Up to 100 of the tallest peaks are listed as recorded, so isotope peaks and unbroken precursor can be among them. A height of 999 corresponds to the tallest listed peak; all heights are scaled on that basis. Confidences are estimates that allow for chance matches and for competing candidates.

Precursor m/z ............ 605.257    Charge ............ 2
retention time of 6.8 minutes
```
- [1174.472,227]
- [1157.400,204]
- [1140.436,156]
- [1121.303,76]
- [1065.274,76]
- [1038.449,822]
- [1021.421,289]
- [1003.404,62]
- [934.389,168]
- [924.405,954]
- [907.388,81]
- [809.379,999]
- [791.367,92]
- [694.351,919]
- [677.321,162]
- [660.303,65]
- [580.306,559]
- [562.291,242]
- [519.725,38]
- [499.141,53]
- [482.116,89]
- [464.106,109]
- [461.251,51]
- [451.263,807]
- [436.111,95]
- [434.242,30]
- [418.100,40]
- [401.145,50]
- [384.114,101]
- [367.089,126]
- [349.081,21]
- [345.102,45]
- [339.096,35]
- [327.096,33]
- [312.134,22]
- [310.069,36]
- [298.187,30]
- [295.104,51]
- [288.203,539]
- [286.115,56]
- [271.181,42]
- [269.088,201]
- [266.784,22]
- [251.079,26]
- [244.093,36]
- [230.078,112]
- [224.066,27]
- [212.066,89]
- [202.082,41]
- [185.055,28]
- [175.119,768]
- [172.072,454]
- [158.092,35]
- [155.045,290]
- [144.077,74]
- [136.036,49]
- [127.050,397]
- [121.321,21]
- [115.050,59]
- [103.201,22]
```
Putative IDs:
  GNNDDNEYLR | highly likely
Mods: none
Monoisotopic mass: 1208.5058 Da
Share of listed intensity explained: 78%
Bond coverage: 8 of 9
Precursor neutral mass: 1208.499 Da
Matched peaks: a2 at 144.077 | b2-NH3 at 155.045 | y1-NH3 at 158.092 | b2 at 172.072 | y1 at 175.119 | int ND-CO at 202.082 | int ND at 230.078 | int NE at 244.093 | b3-NH3 at 269.088 | b3 at 286.115 | y2 at 288.203 | int NDD at 345.102 | b4-NH3 at 384.114 | b4 at 401.145 | y3-NH3 at 434.242 | y3 at 451.263 | b5-NH3 at 499.141 | y8++ at 519.725 | y4-H2O at 562.291 | y4 at 580.306 | y5-NH3 at 677.321 | y5 at 694.351 | y6-H2O at 791.367 | y6 at 809.379 | y7-NH3 at 907.388 | y7 at 924.405 | y8-NH3 at 1021.421 | y8 at 1038.449

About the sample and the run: Proteins were proteolysed with trypsin.